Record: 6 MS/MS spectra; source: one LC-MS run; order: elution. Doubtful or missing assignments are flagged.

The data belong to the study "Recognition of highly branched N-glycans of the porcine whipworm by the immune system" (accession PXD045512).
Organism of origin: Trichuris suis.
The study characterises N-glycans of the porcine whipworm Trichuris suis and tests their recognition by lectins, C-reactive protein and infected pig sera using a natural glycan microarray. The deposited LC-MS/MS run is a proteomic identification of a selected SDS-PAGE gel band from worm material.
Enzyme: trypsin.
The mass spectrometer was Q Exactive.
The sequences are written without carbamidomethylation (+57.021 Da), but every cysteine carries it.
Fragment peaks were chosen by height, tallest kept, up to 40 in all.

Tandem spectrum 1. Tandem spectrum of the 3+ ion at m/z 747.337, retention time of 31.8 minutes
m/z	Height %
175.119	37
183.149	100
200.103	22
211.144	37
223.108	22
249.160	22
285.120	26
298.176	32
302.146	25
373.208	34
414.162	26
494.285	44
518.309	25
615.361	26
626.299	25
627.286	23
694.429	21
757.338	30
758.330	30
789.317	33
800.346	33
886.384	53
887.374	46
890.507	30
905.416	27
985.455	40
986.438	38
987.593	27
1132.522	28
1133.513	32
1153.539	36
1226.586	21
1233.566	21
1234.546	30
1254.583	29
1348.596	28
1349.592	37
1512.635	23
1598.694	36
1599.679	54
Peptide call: SGTGQPISYDTFVEMHQ[Deamidated]ADR 80%; else another sequence or form 20%
Fragment matches:
mz,ion
175.119,y1
285.120,b4-H2O
298.176,int(PIS)
414.162,b5-NH3
627.286,y5
758.330,y6
800.346,y13++
887.374,y7
905.416,y15++
986.438,y8
1133.513,y9
1234.546,y10
1254.583,b12
1349.592,y11
1512.635,y12
1599.679,y13

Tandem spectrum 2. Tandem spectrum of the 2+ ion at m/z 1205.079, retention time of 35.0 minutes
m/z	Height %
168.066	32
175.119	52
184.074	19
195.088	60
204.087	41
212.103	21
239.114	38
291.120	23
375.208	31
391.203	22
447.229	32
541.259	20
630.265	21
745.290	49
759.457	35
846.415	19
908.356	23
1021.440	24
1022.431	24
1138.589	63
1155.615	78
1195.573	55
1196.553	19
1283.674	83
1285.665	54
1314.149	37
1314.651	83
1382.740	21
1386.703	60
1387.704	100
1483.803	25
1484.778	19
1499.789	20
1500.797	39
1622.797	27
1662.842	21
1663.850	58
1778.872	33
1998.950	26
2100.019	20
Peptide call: HGNTGYDYITFGGGSVFSTSAIR as its M+2 isotope 90%
Molecular formula: C107H155N29O35 | Bonds covered: 8 of 22
Fragment matches:
mz,ion
175.119,y1
195.088,b2
291.120,b3-H2O
630.265,b6
745.290,b7
908.356,b8
1021.440,b9
1138.589,y12
1285.665,y13
1386.703,y14
1387.704,y14 13C
1499.789,y15
1500.797,y15 13C
1662.842,y16
1663.850,y16 13C

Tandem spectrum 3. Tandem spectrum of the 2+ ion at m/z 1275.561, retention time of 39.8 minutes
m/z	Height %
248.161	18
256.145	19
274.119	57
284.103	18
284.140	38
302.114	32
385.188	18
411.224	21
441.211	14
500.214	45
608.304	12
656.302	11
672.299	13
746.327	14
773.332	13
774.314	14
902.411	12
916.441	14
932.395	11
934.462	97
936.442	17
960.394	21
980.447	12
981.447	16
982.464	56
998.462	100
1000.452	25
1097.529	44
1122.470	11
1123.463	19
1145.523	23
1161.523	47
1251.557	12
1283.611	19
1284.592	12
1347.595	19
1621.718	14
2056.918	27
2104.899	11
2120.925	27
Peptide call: unassigned

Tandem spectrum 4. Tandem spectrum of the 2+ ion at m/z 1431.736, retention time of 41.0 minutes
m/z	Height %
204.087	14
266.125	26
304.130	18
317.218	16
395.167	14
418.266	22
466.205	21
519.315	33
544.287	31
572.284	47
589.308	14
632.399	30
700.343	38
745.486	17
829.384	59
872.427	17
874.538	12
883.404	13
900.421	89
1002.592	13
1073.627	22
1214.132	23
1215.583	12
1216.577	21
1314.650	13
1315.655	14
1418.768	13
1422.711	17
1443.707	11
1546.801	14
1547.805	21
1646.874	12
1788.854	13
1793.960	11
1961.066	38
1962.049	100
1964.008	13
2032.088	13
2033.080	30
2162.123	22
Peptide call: YSAIHQEAPAFVEMN[Deamidated]VAQEILTTGIK as its M+1 isotope 90%
Molecular formula: C128H201N31O41S | Bonds covered: 17 of 25
Fragment matches:
mz,ion
266.125,int(HQ)
304.130,b3-H2O
317.218,y3
395.167,int(HQE)
418.266,y4
466.205,int(HQEA)
519.315,y5
544.287,a5
572.284,b5
632.399,y6
700.343,b6
745.486,y7
829.384,b7
872.427,a8
874.538,y8
883.404,b8-NH3
900.421,b8
1002.592,y9
1073.627,y10
1214.132,y22++
1215.583,b11
1216.577,b11 13C
1314.650,b12
1315.655,b12 13C
1418.768,y13
1422.711,precursor-NH3++
1443.707,b13
1547.805,y14
1646.874,y15
1788.854,b16
1793.960,y16
1962.049,y18
2033.080,y19
2162.123,y20

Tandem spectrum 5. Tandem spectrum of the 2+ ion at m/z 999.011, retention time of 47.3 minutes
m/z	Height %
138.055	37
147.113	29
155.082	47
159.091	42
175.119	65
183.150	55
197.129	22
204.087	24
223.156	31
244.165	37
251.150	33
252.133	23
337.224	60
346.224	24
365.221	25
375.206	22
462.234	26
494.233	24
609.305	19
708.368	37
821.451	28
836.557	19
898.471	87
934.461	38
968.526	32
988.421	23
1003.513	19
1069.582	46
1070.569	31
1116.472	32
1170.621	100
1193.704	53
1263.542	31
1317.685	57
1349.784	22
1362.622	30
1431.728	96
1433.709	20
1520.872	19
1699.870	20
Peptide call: EAPGPINFTTFLTLFGDR as its M+1 isotope 99%
Molecular formula: C93H138N22O27 | Bonds covered: 10 of 17
Fragment matches:
mz,ion
175.119,y1
252.133,int(PGP)
365.221,int(PGPI)
375.206,int(INF)
494.233,y4
708.368,y6
821.451,y7
898.471,y16++
968.526,y8
1069.582,y9
1170.621,y10
1317.685,y11
1431.728,y12

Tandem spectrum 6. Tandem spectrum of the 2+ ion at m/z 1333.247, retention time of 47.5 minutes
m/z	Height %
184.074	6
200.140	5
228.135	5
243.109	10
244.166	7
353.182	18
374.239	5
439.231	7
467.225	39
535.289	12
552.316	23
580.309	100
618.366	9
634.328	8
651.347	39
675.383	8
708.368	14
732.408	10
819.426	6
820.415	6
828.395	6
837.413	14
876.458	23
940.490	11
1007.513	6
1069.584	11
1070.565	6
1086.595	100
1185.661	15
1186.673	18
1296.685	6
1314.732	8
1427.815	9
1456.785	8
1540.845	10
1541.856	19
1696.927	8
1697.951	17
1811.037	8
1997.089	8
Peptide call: QLQNIAGELGVNLQVPIGSGGPFNIK as its M+2 isotope 85%; else another sequence or form 15%
Molecular formula: C119H195N33O36 | Bonds covered: 10 of 25
Fragment matches:
mz,ion
200.140,int(NI-CO)
228.135,int(NI)
243.109,int(QN)
353.182,b3-NH3
374.239,y3
467.225,b4-NH3
580.309,b5-NH3
618.366,y5
651.347,b6-NH3
675.383,y6
708.368,b7-NH3
732.408,y7
819.426,y8
837.413,b8-NH3
876.458,y9
1007.513,b10-NH3
1086.595,y11
1185.661,y12
1186.673,y12 13C
1296.685,y13-NH3
1540.845,y15
1541.856,y15 13C
1696.927,y17